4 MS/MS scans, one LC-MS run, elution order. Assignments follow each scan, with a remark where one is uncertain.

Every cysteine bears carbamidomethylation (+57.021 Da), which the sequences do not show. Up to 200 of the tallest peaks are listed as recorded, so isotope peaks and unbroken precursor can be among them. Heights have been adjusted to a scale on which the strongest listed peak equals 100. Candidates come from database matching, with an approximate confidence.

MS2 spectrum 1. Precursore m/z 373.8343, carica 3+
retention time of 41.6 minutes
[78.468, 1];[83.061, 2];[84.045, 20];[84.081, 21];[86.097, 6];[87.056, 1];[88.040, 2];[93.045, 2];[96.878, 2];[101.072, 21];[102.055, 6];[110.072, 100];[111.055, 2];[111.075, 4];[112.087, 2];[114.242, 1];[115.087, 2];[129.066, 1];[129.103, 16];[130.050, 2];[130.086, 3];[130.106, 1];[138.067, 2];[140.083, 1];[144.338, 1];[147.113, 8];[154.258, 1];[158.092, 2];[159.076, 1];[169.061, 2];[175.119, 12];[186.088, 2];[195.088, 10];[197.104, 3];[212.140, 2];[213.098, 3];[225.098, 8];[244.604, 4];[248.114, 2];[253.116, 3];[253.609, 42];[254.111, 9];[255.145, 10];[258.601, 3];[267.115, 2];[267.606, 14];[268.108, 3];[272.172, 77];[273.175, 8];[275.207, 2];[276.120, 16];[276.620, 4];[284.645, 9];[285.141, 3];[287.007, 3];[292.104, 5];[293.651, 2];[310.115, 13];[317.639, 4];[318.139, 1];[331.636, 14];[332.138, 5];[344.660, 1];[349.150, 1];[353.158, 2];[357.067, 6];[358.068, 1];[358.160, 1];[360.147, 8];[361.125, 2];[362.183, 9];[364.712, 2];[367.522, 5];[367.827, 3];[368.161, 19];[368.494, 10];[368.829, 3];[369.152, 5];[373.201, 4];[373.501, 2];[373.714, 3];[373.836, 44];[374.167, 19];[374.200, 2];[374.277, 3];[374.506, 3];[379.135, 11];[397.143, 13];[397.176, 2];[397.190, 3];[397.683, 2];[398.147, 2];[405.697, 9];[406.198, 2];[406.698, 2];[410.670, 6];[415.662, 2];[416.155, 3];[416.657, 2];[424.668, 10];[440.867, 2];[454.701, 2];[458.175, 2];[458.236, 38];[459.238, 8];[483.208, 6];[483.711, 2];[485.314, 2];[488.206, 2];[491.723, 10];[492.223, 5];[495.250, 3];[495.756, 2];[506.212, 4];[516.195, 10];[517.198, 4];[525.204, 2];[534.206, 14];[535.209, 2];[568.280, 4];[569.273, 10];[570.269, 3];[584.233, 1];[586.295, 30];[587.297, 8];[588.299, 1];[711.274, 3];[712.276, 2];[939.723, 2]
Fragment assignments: no ion series assigned
Shortlist: not identified

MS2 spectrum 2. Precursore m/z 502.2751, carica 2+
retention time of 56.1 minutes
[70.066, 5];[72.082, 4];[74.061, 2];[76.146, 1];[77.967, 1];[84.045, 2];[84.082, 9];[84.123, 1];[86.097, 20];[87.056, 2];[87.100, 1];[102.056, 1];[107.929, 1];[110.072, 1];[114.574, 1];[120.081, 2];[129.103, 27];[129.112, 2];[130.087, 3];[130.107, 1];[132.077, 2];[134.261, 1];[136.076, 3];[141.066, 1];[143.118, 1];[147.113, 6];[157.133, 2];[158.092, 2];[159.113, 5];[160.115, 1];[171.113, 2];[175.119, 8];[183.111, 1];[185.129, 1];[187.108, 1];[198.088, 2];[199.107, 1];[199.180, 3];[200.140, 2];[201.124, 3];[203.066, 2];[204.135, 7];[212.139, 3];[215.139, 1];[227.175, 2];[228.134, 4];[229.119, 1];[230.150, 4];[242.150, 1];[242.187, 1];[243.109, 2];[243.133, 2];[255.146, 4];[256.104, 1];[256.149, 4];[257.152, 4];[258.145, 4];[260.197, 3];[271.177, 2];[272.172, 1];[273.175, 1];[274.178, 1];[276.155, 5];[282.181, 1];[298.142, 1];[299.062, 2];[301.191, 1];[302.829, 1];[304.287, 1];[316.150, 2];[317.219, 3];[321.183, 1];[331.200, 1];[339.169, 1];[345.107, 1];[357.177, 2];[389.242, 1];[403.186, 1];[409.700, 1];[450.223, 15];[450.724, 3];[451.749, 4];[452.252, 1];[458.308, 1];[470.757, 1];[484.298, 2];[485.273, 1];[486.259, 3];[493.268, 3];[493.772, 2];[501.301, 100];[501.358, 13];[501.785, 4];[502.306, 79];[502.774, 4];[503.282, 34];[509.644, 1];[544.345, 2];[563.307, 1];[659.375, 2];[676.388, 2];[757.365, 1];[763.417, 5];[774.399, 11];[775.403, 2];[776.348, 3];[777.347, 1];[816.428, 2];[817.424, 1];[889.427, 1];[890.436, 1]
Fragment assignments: no ion series assigned
Shortlist: not identified

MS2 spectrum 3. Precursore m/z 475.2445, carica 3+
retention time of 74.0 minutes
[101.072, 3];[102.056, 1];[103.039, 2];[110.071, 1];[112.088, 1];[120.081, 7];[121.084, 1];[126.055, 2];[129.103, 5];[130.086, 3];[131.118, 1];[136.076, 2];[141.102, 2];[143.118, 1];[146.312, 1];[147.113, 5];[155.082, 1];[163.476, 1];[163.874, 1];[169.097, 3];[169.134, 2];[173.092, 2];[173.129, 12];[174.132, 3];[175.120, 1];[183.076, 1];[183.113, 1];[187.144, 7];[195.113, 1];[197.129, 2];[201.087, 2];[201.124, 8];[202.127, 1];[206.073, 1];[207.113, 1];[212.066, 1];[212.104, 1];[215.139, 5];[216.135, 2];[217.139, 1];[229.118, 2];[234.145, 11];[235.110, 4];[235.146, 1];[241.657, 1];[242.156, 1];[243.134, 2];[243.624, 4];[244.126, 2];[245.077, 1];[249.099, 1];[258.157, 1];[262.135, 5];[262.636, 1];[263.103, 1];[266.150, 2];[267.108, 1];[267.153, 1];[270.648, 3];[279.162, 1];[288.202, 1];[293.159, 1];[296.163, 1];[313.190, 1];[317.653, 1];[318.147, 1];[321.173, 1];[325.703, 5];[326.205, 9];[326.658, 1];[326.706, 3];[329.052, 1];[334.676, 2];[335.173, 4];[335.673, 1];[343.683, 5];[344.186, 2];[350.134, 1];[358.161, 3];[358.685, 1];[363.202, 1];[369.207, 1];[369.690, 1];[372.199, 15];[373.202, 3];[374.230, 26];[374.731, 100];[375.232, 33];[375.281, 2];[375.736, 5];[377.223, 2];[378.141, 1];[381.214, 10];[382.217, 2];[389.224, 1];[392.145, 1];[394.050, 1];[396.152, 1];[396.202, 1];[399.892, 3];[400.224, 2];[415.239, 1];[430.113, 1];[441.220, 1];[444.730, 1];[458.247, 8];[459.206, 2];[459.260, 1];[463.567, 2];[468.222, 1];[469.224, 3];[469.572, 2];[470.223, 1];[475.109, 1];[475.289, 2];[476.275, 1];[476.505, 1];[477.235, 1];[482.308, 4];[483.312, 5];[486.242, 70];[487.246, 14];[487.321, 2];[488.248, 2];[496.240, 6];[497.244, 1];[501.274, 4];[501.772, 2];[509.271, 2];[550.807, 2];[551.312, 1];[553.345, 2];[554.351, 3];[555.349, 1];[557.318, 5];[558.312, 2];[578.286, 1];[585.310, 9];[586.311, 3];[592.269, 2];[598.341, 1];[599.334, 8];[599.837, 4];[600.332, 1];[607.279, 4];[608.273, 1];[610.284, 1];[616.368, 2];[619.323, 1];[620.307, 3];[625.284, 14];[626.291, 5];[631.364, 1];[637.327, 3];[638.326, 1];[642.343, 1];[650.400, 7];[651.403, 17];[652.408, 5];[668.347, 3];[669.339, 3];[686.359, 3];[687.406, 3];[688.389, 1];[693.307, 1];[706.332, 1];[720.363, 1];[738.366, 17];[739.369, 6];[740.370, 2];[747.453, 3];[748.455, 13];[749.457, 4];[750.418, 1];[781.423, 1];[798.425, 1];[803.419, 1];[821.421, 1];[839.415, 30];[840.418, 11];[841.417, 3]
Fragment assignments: no ion series assigned
Shortlist: unidentified
Seems to contain ions of: EHELTQAELNLK, charge 3, m/z 475.59; its peaks: 147.113: y1 | 267.108: b2 | 396.152: b3 | 487.321: y4 | 610.284: b5 | 616.368: y5 | 687.406: y6

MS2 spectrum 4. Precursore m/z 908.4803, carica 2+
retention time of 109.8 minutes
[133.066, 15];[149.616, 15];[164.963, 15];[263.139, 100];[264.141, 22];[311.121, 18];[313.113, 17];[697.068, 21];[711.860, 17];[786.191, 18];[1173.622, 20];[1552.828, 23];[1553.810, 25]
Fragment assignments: 263.139: b2 | 264.141: b2 13C | 711.860: y12-H2O²⁺ | 1553.810: y13
Shortlist: {"YVLLNCDDHQGLLKK": 0.55}

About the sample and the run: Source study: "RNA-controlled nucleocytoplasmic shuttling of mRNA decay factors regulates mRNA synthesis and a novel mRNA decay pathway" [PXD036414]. The sample was taken from Saccharomyces cerevisiae. enzyme=trypsin. Acquisition details: instrument Q Exactive, fragmentation HCD.